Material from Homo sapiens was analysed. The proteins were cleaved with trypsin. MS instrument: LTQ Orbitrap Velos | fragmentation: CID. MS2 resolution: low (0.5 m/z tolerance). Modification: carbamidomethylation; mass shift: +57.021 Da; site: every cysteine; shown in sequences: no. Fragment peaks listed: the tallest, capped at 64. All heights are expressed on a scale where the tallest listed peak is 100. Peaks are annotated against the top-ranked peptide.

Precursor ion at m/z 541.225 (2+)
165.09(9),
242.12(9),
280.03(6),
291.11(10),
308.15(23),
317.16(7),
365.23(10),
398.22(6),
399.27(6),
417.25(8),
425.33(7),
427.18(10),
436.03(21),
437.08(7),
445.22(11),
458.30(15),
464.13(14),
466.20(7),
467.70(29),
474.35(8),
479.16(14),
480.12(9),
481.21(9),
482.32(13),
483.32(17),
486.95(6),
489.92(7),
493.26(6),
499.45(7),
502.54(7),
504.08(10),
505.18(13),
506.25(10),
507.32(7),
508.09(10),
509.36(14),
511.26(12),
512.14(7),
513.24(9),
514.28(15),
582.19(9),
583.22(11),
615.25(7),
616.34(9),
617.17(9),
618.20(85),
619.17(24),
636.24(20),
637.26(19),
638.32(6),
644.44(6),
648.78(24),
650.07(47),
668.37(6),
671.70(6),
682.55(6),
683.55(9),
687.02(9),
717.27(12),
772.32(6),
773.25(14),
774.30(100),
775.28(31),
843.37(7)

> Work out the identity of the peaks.
242.12 [y2+ +GR(+10)] | 458.30 [y4+ +TD] | 618.20 [y5+ +C] | 717.27 [y6+ +V] | 774.30 [y7+ +G] | 467.70 [y8++ +C] | 308.15 [b2+ +FC] | 365.23 [b3+ +G] | 464.13 [b4+ +V] | 280.03 [a2+] | 619.17 [y5+ 13C] | 775.28 [y7+ 13C]

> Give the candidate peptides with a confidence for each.
FCGVCTDGR(+10) (99%)

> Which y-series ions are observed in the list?
y2, y4, y5, y6, y7 and y8.

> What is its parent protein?
CCN family member 2 (CCN2, P29279), residues 283 to 291.

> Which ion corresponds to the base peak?
The ion y7+ gives the peak at m/z 774.30; it corresponds to the last 7 residues (GVCTDGR), charge 1+.

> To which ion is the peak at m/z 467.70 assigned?
The peak at m/z 467.70 is the ion y8++, which here means the last 8 residues (CGVCTDGR), charge 2+.